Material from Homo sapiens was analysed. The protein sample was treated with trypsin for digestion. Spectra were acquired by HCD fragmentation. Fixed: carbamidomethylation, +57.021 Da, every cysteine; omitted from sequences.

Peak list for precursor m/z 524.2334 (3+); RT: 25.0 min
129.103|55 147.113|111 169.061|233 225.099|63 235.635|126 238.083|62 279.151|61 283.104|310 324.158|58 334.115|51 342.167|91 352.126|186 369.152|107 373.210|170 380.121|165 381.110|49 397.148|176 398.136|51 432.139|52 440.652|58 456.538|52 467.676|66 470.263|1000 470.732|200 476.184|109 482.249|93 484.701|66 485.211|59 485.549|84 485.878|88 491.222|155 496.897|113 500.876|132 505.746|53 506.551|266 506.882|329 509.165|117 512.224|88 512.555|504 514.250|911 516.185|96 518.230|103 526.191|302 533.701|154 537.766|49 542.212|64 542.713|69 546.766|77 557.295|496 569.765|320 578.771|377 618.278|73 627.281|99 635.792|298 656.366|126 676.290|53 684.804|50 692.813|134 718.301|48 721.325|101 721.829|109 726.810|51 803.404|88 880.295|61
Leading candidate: EGNNESHM[Oxidation]VSPPEK (secure, 99%)
PTMs: oxidation on M8
Explained intensity: 62%
Bonds covered: 12 of 13
Protein's organism: Homo sapiens
Fragment assignments:
470.26: y(4)
514.25: y(9)++
557.30: y(5)
578.77: y(10)++
569.77: y(10)-H2O++
283.10: b(3)-H2O
526.19: b(5)-H2O
635.79: y(11)++
169.06: b(2)-H2O
470.73: y(8)++
397.15: b(4)-H2O
373.21: y(3)
692.81: y(12)++
235.64: y(4)++
656.37: y(6)
147.11: y(1)
721.83: y(13)++ iso1
518.23: p-H2O+++
721.33: y(13)++
627.28: y(11)-NH3++
482.25: y(9)-CH4SO++
803.40: y(7)
542.71: b(10)-H2O++ iso1
542.21: b(10)-H2O++
225.10: int(SH)
279.15: y(5)++
324.16: int(PPE)
129.10: y(1)-H2O
398.14: b(4)-NH3